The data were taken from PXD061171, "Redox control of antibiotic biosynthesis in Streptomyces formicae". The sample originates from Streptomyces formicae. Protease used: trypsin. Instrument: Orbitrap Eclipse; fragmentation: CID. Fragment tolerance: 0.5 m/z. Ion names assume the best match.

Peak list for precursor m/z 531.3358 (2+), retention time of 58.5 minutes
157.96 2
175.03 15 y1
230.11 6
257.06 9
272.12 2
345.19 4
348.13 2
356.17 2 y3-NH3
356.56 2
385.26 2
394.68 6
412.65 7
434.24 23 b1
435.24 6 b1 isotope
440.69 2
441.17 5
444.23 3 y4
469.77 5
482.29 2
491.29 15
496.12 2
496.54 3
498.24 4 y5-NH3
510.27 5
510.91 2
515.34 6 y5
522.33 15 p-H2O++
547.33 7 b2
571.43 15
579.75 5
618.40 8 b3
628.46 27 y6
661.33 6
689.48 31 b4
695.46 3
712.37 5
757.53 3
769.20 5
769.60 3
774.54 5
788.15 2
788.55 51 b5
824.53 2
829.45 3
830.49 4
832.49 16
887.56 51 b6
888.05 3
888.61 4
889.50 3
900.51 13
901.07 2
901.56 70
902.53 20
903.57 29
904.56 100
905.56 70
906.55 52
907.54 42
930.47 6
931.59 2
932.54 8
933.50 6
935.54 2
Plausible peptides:
- [TMTpro]-EIAAVVR, 0.99
Modified residues: a TMTpro tag on the N-terminus
Precursor error: +0.5 ppm
Share of listed intensity explained: 29%
Bonds covered: 6 of 6
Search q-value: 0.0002
Measured neutral mass: 1060.657 Da
Order taken from the database: none